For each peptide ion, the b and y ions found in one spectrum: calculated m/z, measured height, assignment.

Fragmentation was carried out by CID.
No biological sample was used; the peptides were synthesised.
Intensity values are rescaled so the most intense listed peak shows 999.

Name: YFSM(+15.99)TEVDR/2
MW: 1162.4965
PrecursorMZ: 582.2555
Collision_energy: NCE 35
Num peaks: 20
175.119 39 y1
259.632 1 y4²⁺
290.146 36 y2
310.156 2 y5²⁺
311.139 196 b2
383.674 2 y6²⁺
389.214 62 y3
398.171 37 b3
427.190 90 y7²⁺
500.724 58 y8²⁺
518.257 67 y4
545.206 32 b4
619.305 143 y5
646.254 14 b5
766.340 83 y6
775.297 23 b6
853.372 999 y7
874.365 21 b7
989.392 143 b8
1000.440 39 y8

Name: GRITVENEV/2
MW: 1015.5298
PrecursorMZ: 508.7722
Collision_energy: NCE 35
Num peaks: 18
214.130 20 b2
247.129 38 y2
264.169 2 b5²⁺
327.214 34 b3
361.172 94 y3
385.711 31 b7²⁺
428.262 98 b4
450.233 999 b8²⁺
480.261 16 y8²⁺
490.214 213 y4
527.330 307 b5
589.283 46 y5
656.373 249 b6
690.330 22 y6
770.416 151 b7
803.415 22 y7
899.458 262 b8
959.516 1 y8

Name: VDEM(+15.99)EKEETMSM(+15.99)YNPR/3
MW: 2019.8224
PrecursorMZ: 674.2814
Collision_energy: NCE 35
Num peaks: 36
215.103 86 b2
272.172 384 y2
275.143 39 y4²⁺
344.145 138 b3
348.660 12 y5²⁺
386.215 396 y3
392.176 273 y6²⁺
439.184 21 b7²⁺
457.697 187 y7²⁺
491.181 99 b4
503.705 109 b8²⁺
508.220 165 y8²⁺
549.278 828 y4
554.229 307 b9²⁺
572.742 250 y9²⁺
619.749 251 b10²⁺
620.223 278 b5
663.265 274 b11²⁺
696.313 338 y5
701.310 146 y11²⁺
736.783 172 b12²⁺
748.318 153 b6
765.832 152 y12²⁺
783.345 999 y6
818.315 275 b13²⁺
839.349 429 y13²⁺
875.336 821 b14²⁺
877.361 158 b7
903.871 673 y14²⁺
914.386 145 y7
961.384 467 y15²⁺
1006.403 246 b8
1015.434 130 y8
1107.451 399 b9
1144.476 81 y9
1238.492 149 b10

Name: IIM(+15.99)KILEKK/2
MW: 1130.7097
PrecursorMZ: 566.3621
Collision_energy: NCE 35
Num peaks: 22
227.175 193 b2
259.171 11 y4²⁺
275.208 644 y2
308.199 7 b5²⁺
315.713 2 y5²⁺
374.211 266 b3
379.760 10 y6²⁺
404.250 133 y3
429.262 4 b7²⁺
453.278 859 y7²⁺
493.309 93 b8²⁺
502.306 572 b4
509.820 603 y8²⁺
517.334 334 y4
615.390 234 b5
630.419 375 y5
728.474 244 b6
758.513 400 y6
857.516 999 b7
905.549 521 y7
985.611 471 b8
1018.633 33 y8

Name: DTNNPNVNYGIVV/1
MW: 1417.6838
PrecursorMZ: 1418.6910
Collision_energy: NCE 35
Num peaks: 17
445.168 5 b4
542.221 9 b5
550.324 6 y5
656.263 15 b6
664.366 44 y6
755.332 249 b7
763.435 20 y7
869.375 103 b8
877.478 16 y8
974.531 368 y9
1032.438 361 b9
1088.573 103 y10
1089.460 98 b10
1202.544 999 b11
1202.616 999 y11
1301.612 904 b12
1303.664 42 y12

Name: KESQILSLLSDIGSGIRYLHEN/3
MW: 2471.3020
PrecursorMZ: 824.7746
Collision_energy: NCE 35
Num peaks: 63
237.121 1 b4²⁺
258.145 13 b2
262.103 17 y2
338.158 8 y5²⁺
345.177 24 b3
350.205 8 b6²⁺
399.162 163 y3
416.209 21 y6²⁺
450.263 16 b8²⁺
472.751 19 y7²⁺
473.235 18 b4
501.262 22 y8²⁺
512.246 31 y4
544.778 41 y9²⁺
550.322 45 b10²⁺
573.289 72 y10²⁺
586.320 92 b5
607.835 96 b11²⁺
629.831 365 y11²⁺
664.377 43 b12²⁺
675.310 106 y5
687.344 75 y12²⁺
699.404 179 b6
730.860 168 y13²⁺
736.404 96 b14²⁺
764.914 69 b15²⁺
786.436 304 b7
787.402 335 y14²⁺
831.411 68 y6
843.944 63 y15²⁺
887.460 261 y16²⁺
899.507 368 b17²⁺
899.520 368 b8
944.002 447 y17²⁺
944.495 447 y7
981.039 251 b18²⁺
1000.544 182 y18²⁺
1001.516 133 y8
1012.604 149 b9
1037.581 999 b19²⁺
1064.573 107 y19²⁺
1088.548 147 y9
1099.636 186 b10
1106.110 839 b20²⁺
1108.089 430 y20²⁺
1145.570 303 y10
1170.632 191 b21²⁺
1172.611 477 y21²⁺
1214.663 279 b11
1258.654 89 y11
1327.747 30 b12
1373.681 49 y12
1384.768 36 b13
1460.713 42 y13
1471.800 10 b14
1528.822 4 b15
1573.797 22 y14
1641.906 14 b16
1686.881 2 y15
1773.913 13 y16
1886.997 5 y17
1961.070 1 b18
2000.081 1 y18

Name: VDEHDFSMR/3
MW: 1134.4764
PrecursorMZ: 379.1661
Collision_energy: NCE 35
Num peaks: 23
153.583 2 y2²⁺
175.119 24 y1
197.099 7 y3²⁺
215.103 69 b2
241.106 15 b4²⁺
270.634 9 y4²⁺
298.619 48 b5²⁺
306.159 30 y2
328.147 13 y5²⁺
344.145 14 b3
393.191 75 y3
396.677 59 y6²⁺
415.669 6 b7²⁺
461.198 239 y7²⁺
481.190 23 b8²⁺
481.204 23 b4
518.711 999 y8²⁺
540.260 55 y4
596.231 10 b5
655.287 25 y5
743.299 2 b6
792.346 3 y6
830.332 1 b7

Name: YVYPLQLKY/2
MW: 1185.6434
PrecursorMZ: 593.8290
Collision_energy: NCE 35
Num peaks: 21
182.081 19 y1
263.139 331 b2
276.163 1 y4²⁺
310.176 116 y2
332.705 1 y5²⁺
381.231 124 y6²⁺
423.260 33 y3
426.202 207 b3
462.763 326 y7²⁺
503.292 39 b8²⁺
512.297 6 y8²⁺
523.255 6 b4
551.319 26 y4
636.339 15 b5
664.403 10 y5
761.456 654 y6
764.398 55 b6
877.482 224 b7
924.519 999 y7
1005.577 77 b8
1023.587 17 y8

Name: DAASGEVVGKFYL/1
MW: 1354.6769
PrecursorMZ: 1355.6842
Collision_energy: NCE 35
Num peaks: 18
402.162 20 b5
442.234 43 y3
531.205 151 b6
570.329 183 y4
627.350 409 y5
630.273 368 b7
726.419 210 y6
729.341 481 b8
786.363 262 b9
825.487 91 y7
914.458 168 b10
954.529 21 y8
1011.551 70 y9
1061.526 999 b11
1098.583 127 y10
1169.620 58 y11
1224.589 273 b12
1240.657 90 y12

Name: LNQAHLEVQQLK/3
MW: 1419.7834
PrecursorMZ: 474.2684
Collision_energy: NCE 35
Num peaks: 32
147.113 7 y1
228.134 112 b2
258.661 6 y4²⁺
260.197 10 y2
282.648 13 b5²⁺
308.195 25 y5²⁺
339.190 30 b6²⁺
356.193 32 b3
372.716 14 y6²⁺
388.255 25 y3
403.711 42 b7²⁺
427.230 9 b4
429.258 56 y7²⁺
497.788 142 y8²⁺
516.314 87 y4
517.275 30 b9²⁺
533.306 246 y9²⁺
564.289 44 b5
581.304 24 b10²⁺
597.336 999 y10²⁺
615.382 107 y5
637.846 51 b11²⁺
654.357 664 y11²⁺
677.373 6 b6
744.425 57 y6
806.416 12 b7
857.509 28 y7
905.484 4 b8
994.568 8 y8
1033.542 1 b9
1065.605 3 y9
1161.601 3 b10

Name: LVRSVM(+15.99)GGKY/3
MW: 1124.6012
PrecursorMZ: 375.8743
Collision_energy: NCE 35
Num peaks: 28
182.081 26 y1
184.102 1 y3²⁺
185.134 156 b3²⁺
212.613 6 y4²⁺
213.160 79 b2
228.650 3 b4²⁺
278.184 31 b5²⁺
286.131 146 y5²⁺
310.176 13 y2
335.665 10 y6²⁺
351.702 127 b6²⁺
367.198 31 y3
369.261 17 b3
379.181 1 y7²⁺
380.213 1 b7²⁺
408.723 6 b8²⁺
424.219 250 y4
456.293 15 b4
457.232 999 y8²⁺
472.771 26 b9²⁺
506.766 419 y9²⁺
555.361 115 b5
571.254 83 y5
670.323 1 y6
702.397 4 b6
757.355 2 y7
759.418 1 b7
816.440 7 b8

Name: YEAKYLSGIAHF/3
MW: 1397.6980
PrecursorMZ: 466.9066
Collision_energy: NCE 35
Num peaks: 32
166.086 132 y1
244.137 17 y4²⁺
246.626 2 b4²⁺
272.648 26 y5²⁺
293.113 345 b2
303.145 31 y2
316.164 126 y6²⁺
328.158 11 b5²⁺
364.150 34 b3
372.706 13 y7²⁺
374.182 163 y3
384.700 122 b6²⁺
428.216 88 b7²⁺
454.237 128 y8²⁺
456.727 31 b8²⁺
487.266 73 y4
492.245 35 b4
513.269 24 b9²⁺
518.285 77 y9²⁺
544.288 412 y5
548.787 9 b10²⁺
553.803 999 y10²⁺
617.317 284 b11²⁺
618.325 219 y11²⁺
631.320 272 y6
655.309 34 b5
744.404 21 y7
768.393 100 b6
855.425 16 b7
907.467 31 y8
912.446 21 b8
1096.567 7 b10

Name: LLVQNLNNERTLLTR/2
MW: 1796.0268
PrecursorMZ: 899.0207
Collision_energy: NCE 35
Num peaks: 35
276.167 157 y2
326.244 43 b3
389.251 540 y3
454.302 185 b4
502.335 264 y4
558.810 95 y9²⁺
568.345 231 b5
597.833 86 b10²⁺
603.382 879 y5
615.352 397 y10²⁺
648.357 208 b11²⁺
672.373 218 y11²⁺
681.429 247 b6
704.899 262 b12²⁺
736.402 451 y12²⁺
759.484 734 y6
761.441 497 b13²⁺
785.937 999 y13²⁺
795.472 176 b7
842.479 347 y14²⁺
888.526 77 y7
909.515 64 b8
1002.569 127 y8
1038.558 231 b9
1116.612 138 y9
1194.659 383 b10
1229.696 87 y10
1295.707 281 b11
1343.739 63 y11
1408.791 450 b12
1471.798 17 y12
1521.875 293 b13
1570.866 38 y13
1622.922 606 b14
1683.950 9 y14

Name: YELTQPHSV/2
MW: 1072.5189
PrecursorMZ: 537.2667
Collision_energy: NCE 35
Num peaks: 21
205.118 10 y2
220.119 13 y4²⁺
284.148 1 y5²⁺
293.113 731 b2
334.672 1 y6²⁺
342.177 46 y3
391.214 54 y7²⁺
406.197 212 b3
435.211 9 b7²⁺
439.230 761 y4
455.735 11 y8²⁺
478.727 59 b8²⁺
507.245 145 b4
567.289 184 y5
635.304 371 b5
668.336 471 y6
732.356 5 b6
781.420 999 y7
869.415 20 b7
910.463 36 y8
956.447 3 b8